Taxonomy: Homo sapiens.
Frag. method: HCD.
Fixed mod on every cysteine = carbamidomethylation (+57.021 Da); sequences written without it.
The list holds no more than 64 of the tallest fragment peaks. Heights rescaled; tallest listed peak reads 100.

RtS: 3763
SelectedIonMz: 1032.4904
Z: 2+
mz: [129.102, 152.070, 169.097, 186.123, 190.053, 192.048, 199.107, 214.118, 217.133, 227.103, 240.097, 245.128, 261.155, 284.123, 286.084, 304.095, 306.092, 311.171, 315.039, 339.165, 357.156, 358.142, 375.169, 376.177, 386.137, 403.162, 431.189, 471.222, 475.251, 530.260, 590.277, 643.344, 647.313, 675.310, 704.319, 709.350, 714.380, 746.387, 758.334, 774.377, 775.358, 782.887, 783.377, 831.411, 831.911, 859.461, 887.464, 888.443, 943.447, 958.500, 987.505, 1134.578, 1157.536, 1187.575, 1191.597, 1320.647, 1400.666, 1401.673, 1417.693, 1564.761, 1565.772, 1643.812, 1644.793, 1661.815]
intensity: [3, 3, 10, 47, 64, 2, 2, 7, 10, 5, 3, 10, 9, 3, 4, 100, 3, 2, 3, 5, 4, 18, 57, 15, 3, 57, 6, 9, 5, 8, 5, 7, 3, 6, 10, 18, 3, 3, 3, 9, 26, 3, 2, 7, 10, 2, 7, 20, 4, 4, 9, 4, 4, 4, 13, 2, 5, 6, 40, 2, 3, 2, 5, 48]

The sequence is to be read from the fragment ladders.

Precursor (2+) at m/z 1032.4904: neutral mass 2062.966 Da.

y series, C-terminal residue first, counted from water plus a proton (19.018):
y2 261.155: +242.137 = possibly E + L/I, or K + N (order not shown)
y4 475.251: +214.096 = possibly D + V (order not shown)
y5 590.277: +115.026 = D
y6 704.319: +114.042 = N
y7 775.358: +71.039 = A
y8 888.443: +113.085 = L/I
y9 987.505: +99.062 = V
y10 1134.578: +147.073 = F
y11 1191.597: +57.019 = G
y12 1320.647: +129.050 = E
y13 1417.693: +97.046 = P
y14 1564.761: +147.068 = F
y15 1661.815: +97.054 = P
Taking the last y ion from MH+ leaves 402.16 = a gap that this step does not resolve

Here is the b series, read from the N-terminus and starting from a proton (1.007):
b1 190.053: +189.046 = M(+15.99) with the terminal +42.01
b2 304.095: +114.042 = N
b3 403.162: +99.067 = V

Partial sequence: [Acetyl]-M[Oxidation]NVPFPEGFVLAND<214.096><242.137>. Read L as L or I.

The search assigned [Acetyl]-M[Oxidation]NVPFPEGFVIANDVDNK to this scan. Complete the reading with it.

214.096: VD, 214.095 by calculation
242.137: NK, 242.138 by calculation
Total: 2062.967 Da calculated, 2062.966 Da from the precursor.

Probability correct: 0.99
Ions assigned:
b2 304.10
b1 190.05
b3 403.16
a3 375.17
y15 1661.82
internal NV-CO 186.12
y13 1417.69
y7 775.36
y8 888.44
y13^2 709.35
y11 1191.60
y6 704.32
internal PF 245.13
internal PF-CO 217.13
y15^2 isotope 831.91
y14-NH3^2 774.38
internal PFPE 471.22
y2 261.16
y9 987.51
internal PEGFV 530.26
internal PEGFVI 643.34
y15^2 831.41
internal NV 214.12
y13-NH3 isotope 1401.67
internal FPEG 431.19
internal PFPEGF 675.31
y5 590.28
y15-NH3 1644.79
y4 475.25
y13-NH3 1400.67
internal PE 227.10
b3-CH4SO 339.17
y10 1134.58
b2-H2O 286.08
internal PEG 284.12
b2-CH4SO 240.10
y14^2 782.89
y1-H2O 129.10
y7-NH3 758.33
y14 isotope 1565.77
b3-NH3 386.14
internal NVP 311.17
internal PE-CO 199.11
y15-H2O 1643.81
y14 1564.76
y12 1320.65